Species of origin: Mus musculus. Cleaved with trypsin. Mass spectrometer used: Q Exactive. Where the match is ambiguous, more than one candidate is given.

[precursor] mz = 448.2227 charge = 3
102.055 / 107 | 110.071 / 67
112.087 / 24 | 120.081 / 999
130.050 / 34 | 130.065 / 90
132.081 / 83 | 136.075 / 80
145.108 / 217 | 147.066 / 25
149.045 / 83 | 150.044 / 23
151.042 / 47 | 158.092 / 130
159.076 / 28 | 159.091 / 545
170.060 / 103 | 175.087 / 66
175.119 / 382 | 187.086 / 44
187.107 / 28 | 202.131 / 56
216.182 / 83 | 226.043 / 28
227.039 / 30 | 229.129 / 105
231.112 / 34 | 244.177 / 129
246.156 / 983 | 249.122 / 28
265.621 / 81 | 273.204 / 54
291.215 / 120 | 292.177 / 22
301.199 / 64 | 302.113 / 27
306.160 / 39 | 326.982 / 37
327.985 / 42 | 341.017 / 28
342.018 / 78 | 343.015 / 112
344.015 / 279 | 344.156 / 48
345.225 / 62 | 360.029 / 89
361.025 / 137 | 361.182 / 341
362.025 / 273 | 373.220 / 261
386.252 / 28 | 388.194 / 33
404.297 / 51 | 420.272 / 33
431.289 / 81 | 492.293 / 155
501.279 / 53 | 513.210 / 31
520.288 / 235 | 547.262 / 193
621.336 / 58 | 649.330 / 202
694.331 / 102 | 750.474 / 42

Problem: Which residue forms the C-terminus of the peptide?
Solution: R = arginine.

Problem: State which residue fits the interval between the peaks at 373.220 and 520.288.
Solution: Spacing 147.068 -> phenylalanine (F), residue mass 147.068.

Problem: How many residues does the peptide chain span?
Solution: Number of residues: 9.

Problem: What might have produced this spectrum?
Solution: (itraq4)-VEFEFWDAR
Certainty: 0.99

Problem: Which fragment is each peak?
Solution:
  102.055 imm. E
  112.087 imm. R-NH3
  120.081 imm. F
  145.108 intact tag
  158.092 y1-NH3+
  159.091 imm. W
  175.119 y1+
  216.182 a1+
  229.129 y2-NH3+
  244.177 b1+
  246.156 y2+
  265.621 y4-NH3++
  302.113 int WD
  344.156 y3-NH3+
  345.225 a2+
  361.182 y3+
  373.220 b2+
  492.293 a3+
  520.288 b3+
  547.262 y4+
  621.336 a4+
  649.330 b4+
  694.331 y5+

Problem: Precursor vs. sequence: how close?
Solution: The calculated m/z comes out at 448.2231, for an error of -0.9 ppm.

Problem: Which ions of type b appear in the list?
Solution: b1, b2, b3 and b4.

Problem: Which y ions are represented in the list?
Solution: y1, y2, y3, y4 and y5.